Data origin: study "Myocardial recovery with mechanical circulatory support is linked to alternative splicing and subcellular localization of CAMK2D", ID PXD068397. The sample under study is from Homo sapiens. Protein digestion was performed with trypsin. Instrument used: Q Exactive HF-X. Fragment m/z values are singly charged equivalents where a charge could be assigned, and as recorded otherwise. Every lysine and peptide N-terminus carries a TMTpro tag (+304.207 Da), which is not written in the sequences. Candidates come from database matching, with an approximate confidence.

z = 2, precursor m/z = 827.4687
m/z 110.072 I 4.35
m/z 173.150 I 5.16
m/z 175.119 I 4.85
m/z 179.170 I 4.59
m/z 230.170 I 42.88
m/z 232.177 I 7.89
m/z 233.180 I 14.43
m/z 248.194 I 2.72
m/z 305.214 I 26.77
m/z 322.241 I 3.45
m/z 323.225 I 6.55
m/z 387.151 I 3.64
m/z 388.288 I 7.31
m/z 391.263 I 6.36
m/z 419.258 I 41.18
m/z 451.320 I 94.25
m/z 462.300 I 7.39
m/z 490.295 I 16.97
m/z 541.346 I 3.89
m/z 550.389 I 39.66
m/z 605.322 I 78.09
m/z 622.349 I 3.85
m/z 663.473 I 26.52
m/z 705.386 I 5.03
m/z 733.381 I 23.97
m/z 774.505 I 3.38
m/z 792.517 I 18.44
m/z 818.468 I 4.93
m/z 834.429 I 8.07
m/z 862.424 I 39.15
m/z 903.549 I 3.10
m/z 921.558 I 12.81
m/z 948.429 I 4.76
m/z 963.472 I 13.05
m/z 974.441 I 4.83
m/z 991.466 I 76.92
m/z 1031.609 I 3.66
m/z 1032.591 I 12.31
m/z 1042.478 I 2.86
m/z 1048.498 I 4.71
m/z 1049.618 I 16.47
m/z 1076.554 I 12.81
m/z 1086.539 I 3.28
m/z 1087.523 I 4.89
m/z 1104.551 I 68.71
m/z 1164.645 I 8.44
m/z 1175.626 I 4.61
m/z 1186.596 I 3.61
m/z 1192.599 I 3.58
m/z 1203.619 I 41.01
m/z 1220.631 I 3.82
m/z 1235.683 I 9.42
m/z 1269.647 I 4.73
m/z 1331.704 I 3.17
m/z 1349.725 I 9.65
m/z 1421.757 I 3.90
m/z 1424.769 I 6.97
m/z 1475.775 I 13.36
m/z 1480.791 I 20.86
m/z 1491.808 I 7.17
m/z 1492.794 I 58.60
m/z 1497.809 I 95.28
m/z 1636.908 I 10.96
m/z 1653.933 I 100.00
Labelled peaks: 451.320: y_1 +K, 550.389: y_2 +V, 663.473: y_3 +L, 792.517: y_4 +E, 921.558: y_5 +E, 1049.618: y_6 +Q, 1164.645: y_7 +D, 1235.683: y_8 +A, 419.258: b_1 +N, 490.295: b_2 +A, 605.322: b_3 +D, 733.381: b_4 +Q, 862.424: b_5 +E, 991.466: b_6 +E, 1104.551: b_7 +L, 1203.619: b_8 +V, 774.505: y_4-H2O, 903.549: y_5-H2O, 1031.609: y_6-H2O, 1032.591: y_6-NH3, 974.441: b_6-NH3, 1086.539: b_7-H2O, 1087.523: b_7-NH3, 1186.596: b_8-NH3, 391.263: a_1, 462.300: a_2, 705.386: a_4, 834.429: a_5, 963.472: a_6, 1076.554: a_7, 1175.626: a_8, 818.468: p-H2O(2+), 1653.933: p, 387.151: int QEE, 305.214: intact tag
Proposed peptides:
1) NADQEELVK: 99%
Modified residues: only the fixed ones | Formula: C59[13C]14H122N14[15N]4O24 | Monoisotopic mass: 1652.9230 Da | Matched intensity: 70% | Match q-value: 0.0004 | Protein match: Collagen alpha-3(VI) chain (COL6A3, P12111) | Residues: 1372-1380 | Species: Homo sapiens | Order taken from the database: none